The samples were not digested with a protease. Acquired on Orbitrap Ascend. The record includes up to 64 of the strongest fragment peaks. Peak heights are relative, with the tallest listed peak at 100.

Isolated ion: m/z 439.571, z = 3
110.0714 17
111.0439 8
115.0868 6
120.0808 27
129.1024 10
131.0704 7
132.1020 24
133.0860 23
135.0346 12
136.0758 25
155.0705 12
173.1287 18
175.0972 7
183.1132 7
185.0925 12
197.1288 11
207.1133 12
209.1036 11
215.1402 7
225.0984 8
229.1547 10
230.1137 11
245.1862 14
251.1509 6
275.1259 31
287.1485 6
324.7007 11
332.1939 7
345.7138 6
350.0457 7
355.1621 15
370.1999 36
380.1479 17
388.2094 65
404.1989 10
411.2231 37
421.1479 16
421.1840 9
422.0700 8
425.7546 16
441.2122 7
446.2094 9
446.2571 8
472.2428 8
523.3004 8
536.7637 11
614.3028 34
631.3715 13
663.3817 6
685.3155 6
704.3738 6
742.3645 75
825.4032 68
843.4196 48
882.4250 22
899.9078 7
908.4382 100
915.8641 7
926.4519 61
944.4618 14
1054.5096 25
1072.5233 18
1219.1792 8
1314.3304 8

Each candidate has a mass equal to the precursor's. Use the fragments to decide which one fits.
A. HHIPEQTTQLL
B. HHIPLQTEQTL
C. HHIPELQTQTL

Answer A: HHIPEQTTQLL. Matching b and y ions: 10 for A, 3 for B and 4 for C.

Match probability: 99%
Marked peaks:
742.3645 b6
825.4032 b7-H2O
388.2094 b3
926.4519 b8-H2O
843.4196 b7
370.1999 b3-H2O
614.3028 b5
275.1259 b2
1054.5096 b9-H2O
132.1020 y1
1072.5233 b9
110.0714 immonium H
355.1621 internal-PEQ
245.1862 y2
944.4618 b8
536.7637 b9++
230.1137 internal-QT
685.3155 internal-PEQTTQ
251.1509 internal-HI